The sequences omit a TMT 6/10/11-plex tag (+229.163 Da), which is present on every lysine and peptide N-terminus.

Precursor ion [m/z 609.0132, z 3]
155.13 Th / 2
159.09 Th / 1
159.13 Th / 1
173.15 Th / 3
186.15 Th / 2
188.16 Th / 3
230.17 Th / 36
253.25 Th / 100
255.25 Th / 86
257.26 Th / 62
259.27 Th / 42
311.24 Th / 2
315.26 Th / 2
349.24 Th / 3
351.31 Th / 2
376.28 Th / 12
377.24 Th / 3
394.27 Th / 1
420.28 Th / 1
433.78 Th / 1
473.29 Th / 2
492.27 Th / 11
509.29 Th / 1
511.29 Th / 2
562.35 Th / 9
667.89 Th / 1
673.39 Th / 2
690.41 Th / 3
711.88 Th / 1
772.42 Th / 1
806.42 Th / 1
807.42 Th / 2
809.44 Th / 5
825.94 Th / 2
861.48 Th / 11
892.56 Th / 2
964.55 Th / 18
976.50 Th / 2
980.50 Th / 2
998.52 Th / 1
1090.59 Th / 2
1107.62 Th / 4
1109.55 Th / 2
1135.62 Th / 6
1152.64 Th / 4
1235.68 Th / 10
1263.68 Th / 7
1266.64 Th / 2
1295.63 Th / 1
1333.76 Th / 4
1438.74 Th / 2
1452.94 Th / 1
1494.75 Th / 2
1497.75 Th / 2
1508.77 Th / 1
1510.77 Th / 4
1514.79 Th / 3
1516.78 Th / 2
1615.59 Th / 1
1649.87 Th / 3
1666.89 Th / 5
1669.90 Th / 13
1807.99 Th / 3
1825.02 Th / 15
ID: FDKDGNQWK
Confidence: secure
PTMs: only the fixed ones
Molecular formula: C75[13C]12H132N17[15N]3O22
Calculated monoisotopic mass: 1824.0139 Da
Precursor mass error: +2.1 ppm
Share of listed intensity explained: 29%
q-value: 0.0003
Residues whose order the peaks leave open: none
Peaks accounted for:
y1 +K: 376.28
y2 +W: 562.35
y3 +Q: 690.41
y5 +GN: 861.48
y6 +D: 976.50
y7 +K: 1333.76
b1 +F: 377.24
b2 +D: 492.27
b4 +KD: 964.55
b5++ +G: 511.29
b6 +N: 1135.62
b7 +Q: 1263.68
y3-NH3: 673.39
a1: 349.24
a6: 1107.62
a7: 1235.68
precursor: 1825.02
Imm-W: 159.09
tag ion: 230.17

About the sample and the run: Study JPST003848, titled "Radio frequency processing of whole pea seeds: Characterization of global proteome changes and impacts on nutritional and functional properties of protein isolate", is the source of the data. Biological source: Lathyrus oleraceus subsp. oleraceus. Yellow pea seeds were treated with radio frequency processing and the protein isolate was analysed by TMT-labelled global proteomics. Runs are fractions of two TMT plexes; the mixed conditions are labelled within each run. Sample conditions: material: seed protein isolate. Protease for the digest: trypsin. Which instrument? Q Exactive.